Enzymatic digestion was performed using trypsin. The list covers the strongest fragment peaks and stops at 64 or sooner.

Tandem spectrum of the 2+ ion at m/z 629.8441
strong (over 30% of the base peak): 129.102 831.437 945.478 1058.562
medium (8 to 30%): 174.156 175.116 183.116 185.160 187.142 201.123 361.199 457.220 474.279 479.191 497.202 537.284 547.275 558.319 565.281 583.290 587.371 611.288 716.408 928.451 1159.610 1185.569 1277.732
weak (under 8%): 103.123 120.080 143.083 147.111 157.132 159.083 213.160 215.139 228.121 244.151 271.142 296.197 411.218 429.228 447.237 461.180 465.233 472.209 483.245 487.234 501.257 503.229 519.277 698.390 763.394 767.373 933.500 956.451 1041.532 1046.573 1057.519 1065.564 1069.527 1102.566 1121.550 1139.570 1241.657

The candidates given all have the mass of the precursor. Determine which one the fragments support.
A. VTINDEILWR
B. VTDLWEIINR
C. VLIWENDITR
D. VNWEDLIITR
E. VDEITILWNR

Select A (VTINDEILWR).

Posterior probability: 99%
Labelled peaks: 175.116 y1; 361.199 y2; 474.279 y3; 587.371 y4; 716.408 y5; 831.437 y6; 945.478 y7; 1058.562 y8; 1159.610 y9; 201.123 b2; 928.451 y7-NH3; 1041.532 y8-NH3; 183.116 b2-H2O; 296.197 b3-H2O; 411.218 b4-NH3; 187.142 int TI-CO; 215.139 int TI